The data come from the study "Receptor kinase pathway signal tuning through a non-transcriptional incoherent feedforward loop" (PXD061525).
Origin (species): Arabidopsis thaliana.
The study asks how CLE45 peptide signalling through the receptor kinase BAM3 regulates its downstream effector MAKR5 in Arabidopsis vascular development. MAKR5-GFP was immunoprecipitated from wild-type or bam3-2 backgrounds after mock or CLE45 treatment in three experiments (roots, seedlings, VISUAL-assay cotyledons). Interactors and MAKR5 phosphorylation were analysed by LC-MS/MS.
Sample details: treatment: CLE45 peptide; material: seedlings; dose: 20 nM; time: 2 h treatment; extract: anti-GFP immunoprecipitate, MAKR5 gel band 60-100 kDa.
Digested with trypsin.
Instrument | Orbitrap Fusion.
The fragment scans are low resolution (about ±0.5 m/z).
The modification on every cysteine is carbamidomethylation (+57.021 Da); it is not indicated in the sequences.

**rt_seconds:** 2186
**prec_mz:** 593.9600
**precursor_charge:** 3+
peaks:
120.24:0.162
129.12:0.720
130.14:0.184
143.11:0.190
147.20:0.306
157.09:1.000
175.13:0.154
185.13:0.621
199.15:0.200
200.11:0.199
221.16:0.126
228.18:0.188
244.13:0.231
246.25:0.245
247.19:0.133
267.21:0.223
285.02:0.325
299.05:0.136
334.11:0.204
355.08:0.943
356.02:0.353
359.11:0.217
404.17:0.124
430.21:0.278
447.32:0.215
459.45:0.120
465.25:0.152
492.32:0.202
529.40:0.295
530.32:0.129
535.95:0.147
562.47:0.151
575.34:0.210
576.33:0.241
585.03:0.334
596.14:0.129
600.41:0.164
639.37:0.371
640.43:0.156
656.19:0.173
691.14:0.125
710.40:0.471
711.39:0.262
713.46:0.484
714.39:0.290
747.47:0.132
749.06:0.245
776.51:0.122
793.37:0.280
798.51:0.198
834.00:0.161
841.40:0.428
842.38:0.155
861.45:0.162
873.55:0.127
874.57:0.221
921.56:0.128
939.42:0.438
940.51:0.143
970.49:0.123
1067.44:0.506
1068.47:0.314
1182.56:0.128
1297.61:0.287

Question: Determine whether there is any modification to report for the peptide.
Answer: No, none to report.

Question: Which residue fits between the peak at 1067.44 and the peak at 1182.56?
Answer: The distance between the peaks is 115.12, which fits the residue mass of aspartate (D), 115.03.

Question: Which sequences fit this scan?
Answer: LAVAKDDPEMAFDMVK [99%]

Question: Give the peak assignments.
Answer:
y1	147.20
y2	246.25
y4	492.32
y5	639.37
y6	710.40
y7	841.40
y8	970.49
y9	1067.44
y10	1182.56
y11	1297.61
y13^2	749.06
y14^2	798.51
y15^2	834.00
b2	185.13
b9	939.42
b10^2	535.95
y1-H2O	129.12
y2-H2O	228.18
b9-H2O	921.56
b11-H2O^2	562.47
a2	157.09
b7 or y12^2	713.46
F immonium	120.24
y5 isotope	640.43
y6 isotope	711.39
y7 isotope	842.38
b9 isotope	940.51
y9 isotope	1068.47

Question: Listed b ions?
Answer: b2, b9 and b10.

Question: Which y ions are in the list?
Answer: y1, y2, y4, y5, y6, y7, y8, y9, y10, y11, y13, y14 and y15.

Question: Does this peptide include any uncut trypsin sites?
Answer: Missed cleavage count: 1; located after K5.

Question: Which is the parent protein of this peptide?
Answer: Proteinaceous RNase P 1, chloroplastic/mitochondrial (PRORP1, Q66GI4), residues 185 to 200.